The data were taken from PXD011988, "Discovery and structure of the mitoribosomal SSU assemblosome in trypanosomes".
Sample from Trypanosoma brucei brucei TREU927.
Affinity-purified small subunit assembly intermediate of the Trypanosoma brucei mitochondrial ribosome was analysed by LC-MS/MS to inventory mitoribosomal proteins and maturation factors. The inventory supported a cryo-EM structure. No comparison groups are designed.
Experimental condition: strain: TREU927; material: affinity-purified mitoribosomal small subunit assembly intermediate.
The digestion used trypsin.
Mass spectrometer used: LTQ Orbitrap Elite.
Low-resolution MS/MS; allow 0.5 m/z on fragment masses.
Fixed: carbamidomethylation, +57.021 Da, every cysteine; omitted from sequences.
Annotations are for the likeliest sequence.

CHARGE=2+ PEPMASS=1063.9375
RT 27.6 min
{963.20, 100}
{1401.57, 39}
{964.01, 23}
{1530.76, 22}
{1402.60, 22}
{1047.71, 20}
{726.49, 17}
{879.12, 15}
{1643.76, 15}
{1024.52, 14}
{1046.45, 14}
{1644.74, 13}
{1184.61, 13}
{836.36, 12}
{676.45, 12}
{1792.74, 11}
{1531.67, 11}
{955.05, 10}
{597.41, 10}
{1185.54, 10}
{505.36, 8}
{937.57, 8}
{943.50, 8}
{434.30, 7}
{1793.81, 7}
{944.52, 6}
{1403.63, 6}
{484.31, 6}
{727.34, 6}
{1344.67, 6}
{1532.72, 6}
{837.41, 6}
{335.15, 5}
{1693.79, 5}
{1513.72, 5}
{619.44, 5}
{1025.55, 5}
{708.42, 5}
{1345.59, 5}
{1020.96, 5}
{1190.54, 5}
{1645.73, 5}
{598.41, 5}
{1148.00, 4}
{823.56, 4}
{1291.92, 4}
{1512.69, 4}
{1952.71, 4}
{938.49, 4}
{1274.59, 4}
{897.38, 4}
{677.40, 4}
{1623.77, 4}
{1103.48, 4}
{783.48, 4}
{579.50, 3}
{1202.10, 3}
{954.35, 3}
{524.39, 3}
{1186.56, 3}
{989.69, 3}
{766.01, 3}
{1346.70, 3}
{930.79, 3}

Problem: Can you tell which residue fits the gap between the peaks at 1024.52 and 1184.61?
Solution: Peak-to-peak difference 160.09; matches cysteine (C) with carbamidomethylation, residue mass 160.03.

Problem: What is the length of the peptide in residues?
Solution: 19 residues.

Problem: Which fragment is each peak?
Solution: y2 +CR (335.15), y3 +V (434.30), y4 +A (505.36), y5 +N (619.44), y6 +G (676.45), y7 +C (836.36), y8 +T (937.57), y9 +S (1024.52), y10 +C (1184.61), y11 +C (1344.67), y12 +G (1401.57), y13 +E (1530.76), y13^2 (766.01), y14 +L (1643.76), y15^2 +L (879.12), y17^2 +PA (963.20), b5 (484.31), b6 +L (597.41), b7 +E (726.49), b8 +G (783.48), b9 +C (943.50), b10 +C (1103.48), b11 +S (1190.54), b16 (1693.79), b17 +V (1792.74), b18 +C (1952.71), y13-H2O (1512.69), y13-NH3 (1513.72), b6-H2O (579.50), b7-H2O (708.42), b12-NH3 (1274.59), b6 isotope (598.41), y6 isotope (677.40), b7 isotope (727.34), y7 isotope (837.41), y8 isotope (938.49), y9 isotope (1025.55), y10 isotope (1185.54), y11 isotope (1345.59), y12 isotope (1402.60), y13 isotope (1531.67), y14 isotope (1644.74), b17 isotope (1793.81)

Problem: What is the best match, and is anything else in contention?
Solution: SDPALLEGCCSTCGNAVCR (prob. 99%)

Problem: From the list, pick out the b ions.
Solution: b5, b6, b7, b8, b9, b10, b11, b16, b17 and b18.